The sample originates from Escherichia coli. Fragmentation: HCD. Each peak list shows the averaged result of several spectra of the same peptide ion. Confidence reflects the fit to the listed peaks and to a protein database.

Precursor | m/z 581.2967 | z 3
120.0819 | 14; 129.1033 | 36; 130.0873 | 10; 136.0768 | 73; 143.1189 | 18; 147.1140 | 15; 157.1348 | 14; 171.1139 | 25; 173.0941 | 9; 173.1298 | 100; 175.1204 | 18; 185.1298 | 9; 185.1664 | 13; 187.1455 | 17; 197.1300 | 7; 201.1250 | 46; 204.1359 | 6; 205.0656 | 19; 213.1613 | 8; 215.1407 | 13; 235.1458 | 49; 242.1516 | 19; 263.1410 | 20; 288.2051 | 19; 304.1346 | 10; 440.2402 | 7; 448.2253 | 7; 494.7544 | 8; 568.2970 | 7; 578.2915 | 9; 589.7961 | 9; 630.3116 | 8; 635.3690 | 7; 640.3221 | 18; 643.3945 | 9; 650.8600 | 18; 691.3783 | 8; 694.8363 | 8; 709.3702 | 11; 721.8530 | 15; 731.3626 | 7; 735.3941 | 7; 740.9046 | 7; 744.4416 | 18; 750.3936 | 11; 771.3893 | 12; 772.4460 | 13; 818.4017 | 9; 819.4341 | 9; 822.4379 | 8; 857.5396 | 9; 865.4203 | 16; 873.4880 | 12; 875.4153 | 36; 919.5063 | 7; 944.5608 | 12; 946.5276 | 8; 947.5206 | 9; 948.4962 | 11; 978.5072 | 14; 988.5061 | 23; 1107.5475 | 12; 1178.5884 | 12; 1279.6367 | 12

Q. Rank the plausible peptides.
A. TVVYTAEIDDRFGAGK (99%)

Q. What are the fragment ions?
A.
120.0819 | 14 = imm F; 129.1033 | 36 = y1-H2O; 130.0873 | 10 = y1-NH3; 136.0768 | 73 = imm Y; 143.1189 | 18 = unassigned; 147.1140 | 15 = y1; 157.1348 | 14 = unassigned; 171.1139 | 25 = unassigned; 173.0941 | 9 = unassigned; 173.1298 | 100 = a2; 175.1204 | 18 = unassigned; 185.1298 | 9 = unassigned; 185.1664 | 13 = unassigned; 187.1455 | 17 = unassigned; 197.1300 | 7 = unassigned; 201.1250 | 46 = b2; 204.1359 | 6 = y2; 205.0656 | 19 = unassigned; 213.1613 | 8 = unassigned; 215.1407 | 13 = unassigned; 235.1458 | 49 = unassigned; 242.1516 | 19 = unassigned; 263.1410 | 20 = unassigned; 288.2051 | 19 = unassigned; 304.1346 | 10 = unassigned; 440.2402 | 7 = unassigned; 448.2253 | 7 = unassigned; 494.7544 | 8 = unassigned; 568.2970 | 7 = unassigned; 578.2915 | 9 = unassigned; 589.7961 | 9 = y11++; 630.3116 | 8 = unassigned; 635.3690 | 7 = y6; 640.3221 | 18 = y12++; 643.3945 | 9 = unassigned; 650.8600 | 18 = unassigned; 691.3783 | 8 = unassigned; 694.8363 | 8 = unassigned; 709.3702 | 11 = unassigned; 721.8530 | 15 = y13++; 731.3626 | 7 = unassigned; 735.3941 | 7 = unassigned; 740.9046 | 7 = unassigned; 744.4416 | 18 = unassigned; 750.3936 | 11 = y7; 771.3893 | 12 = y14++; 772.4460 | 13 = unassigned; 818.4017 | 9 = unassigned; 819.4341 | 9 = unassigned; 822.4379 | 8 = unassigned; 857.5396 | 9 = unassigned; 865.4203 | 16 = y8; 873.4880 | 12 = unassigned; 875.4153 | 36 = unassigned; 919.5063 | 7 = unassigned; 944.5608 | 12 = unassigned; 946.5276 | 8 = unassigned; 947.5206 | 9 = unassigned; 948.4962 | 11 = unassigned; 978.5072 | 14 = y9; 988.5061 | 23 = unassigned; 1107.5475 | 12 = unassigned; 1178.5884 | 12 = y11; 1279.6367 | 12 = y12

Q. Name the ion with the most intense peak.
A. The signal at m/z 173.1298 is annotated a2: the first 2 residues (TV), charge 1+, minus CO.

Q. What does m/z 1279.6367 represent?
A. For m/z 1279.6367, the assignment is y12: the last 12 residues (TAEIDDRFGAGK), charge 1+.